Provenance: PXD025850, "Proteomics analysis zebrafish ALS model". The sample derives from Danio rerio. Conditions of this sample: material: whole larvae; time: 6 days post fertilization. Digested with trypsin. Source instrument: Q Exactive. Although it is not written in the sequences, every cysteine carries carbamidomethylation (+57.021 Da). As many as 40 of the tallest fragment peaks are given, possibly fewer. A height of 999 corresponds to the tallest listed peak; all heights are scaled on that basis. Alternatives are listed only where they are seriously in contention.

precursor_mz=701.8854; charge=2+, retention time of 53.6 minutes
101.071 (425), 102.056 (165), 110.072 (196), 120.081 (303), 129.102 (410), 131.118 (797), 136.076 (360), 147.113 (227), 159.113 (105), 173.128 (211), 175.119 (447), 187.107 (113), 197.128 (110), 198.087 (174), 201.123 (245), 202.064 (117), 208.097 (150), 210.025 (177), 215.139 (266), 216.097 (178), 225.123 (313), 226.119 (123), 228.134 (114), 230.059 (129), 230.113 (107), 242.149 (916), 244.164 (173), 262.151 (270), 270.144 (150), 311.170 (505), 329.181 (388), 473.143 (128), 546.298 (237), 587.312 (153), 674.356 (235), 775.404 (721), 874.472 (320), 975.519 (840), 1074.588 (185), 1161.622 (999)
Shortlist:
* LQSVTVTQGSQVR (99%)
Mods: none; Monoisotopic mass: 1401.7576 Da; Error: -1.0 ppm; Backbone bonds with an ion: 8 of 12; Protein match: Titin isoform X1 (ttn.1, A0AC58GHJ4); Position in protein: 110-122; Protein's organism: Danio rerio; Measured neutral mass: 1401.756 Da; Order not fixed by the main ion series: L1-Q2, G9-V12
Peak labels: immonium Q 101.07; internal SV-CO 159.11; internal VT-CO 173.13; y1 175.12; internal SV 187.11; internal QS-H2O 198.09; internal VT 201.12; internal QS 216.10; b2-NH3 225.12; internal QV 228.13; internal TQ 230.11; b2 242.15; b3-H2O 311.17; b3 329.18; y5 546.30; y6 674.36; y7 775.40; y8 874.47; y9 975.52; y10 1074.59; y11 1161.62